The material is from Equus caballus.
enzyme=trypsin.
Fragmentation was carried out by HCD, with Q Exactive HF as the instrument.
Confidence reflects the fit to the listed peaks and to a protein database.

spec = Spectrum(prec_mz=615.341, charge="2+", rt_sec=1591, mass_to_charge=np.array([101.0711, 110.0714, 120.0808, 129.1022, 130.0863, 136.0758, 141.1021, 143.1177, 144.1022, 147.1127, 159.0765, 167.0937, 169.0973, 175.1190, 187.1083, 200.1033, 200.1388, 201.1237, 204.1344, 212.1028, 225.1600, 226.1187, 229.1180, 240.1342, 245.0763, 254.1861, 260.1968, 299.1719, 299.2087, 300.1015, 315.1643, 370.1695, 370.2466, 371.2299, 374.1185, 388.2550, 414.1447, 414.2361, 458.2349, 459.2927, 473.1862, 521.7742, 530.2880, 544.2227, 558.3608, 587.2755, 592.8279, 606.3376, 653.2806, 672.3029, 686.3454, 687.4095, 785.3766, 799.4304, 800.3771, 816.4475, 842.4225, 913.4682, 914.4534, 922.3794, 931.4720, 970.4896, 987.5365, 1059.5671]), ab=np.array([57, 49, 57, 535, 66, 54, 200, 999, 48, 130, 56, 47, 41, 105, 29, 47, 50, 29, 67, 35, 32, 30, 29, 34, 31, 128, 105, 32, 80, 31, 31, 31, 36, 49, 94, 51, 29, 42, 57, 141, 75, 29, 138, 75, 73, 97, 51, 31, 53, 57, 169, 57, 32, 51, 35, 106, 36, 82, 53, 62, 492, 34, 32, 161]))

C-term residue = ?
Lysine, i.e. K.

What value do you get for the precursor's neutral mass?
Mass (neutral) 1228.667 Da, computed as (m/z − 1.00728) × 2.

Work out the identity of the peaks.
147.1127 -> y1, 260.1968 -> y2, 388.2550 -> y3, 459.2927 -> y4, 558.3608 -> y5, 687.4095 -> y6, 816.4475 -> y7, 931.4720 -> y8, 1059.5671 -> y9, 530.2880 -> y9 2+, 299.2087 -> b2, 414.2361 -> b3, 842.4225 -> b7, 970.4896 -> b8, 129.1022 -> y1-H2O, 130.0863 -> y1-NH3, 370.2466 -> y3-H2O, 371.2299 -> y3-NH3, 913.4682 -> y8-H2O, 914.4534 -> y8-NH3, 521.7742 -> y9-NH3 2+, 143.1177 -> a1, 606.3376 -> p-H2O 2+, 200.1033 -> int AQ, 201.1237 -> int EV-CO, 229.1180 -> int EV, 245.0763 -> int DE, 299.1719 -> int VAQ, 374.1185 -> int DEE, 473.1862 -> int DEEV, 101.0711 -> imm(Q)

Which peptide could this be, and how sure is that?
(cam)-LKDEEVAQLK (85%)

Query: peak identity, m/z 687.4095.
That's y6 at m/z 687.4095, in other words the last 6 residues (EVAQLK), charge 1+.

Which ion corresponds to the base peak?
m/z: 143.1177 | Ion: a1 | Description: the first residue (L), charge 1+, minus CO

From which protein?
L-lactate dehydrogenase (LDHB, A0A3Q2LJK9), residues 365 to 374.

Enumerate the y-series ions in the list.
y1, y2, y3, y4, y5, y6, y7, y8 and y9.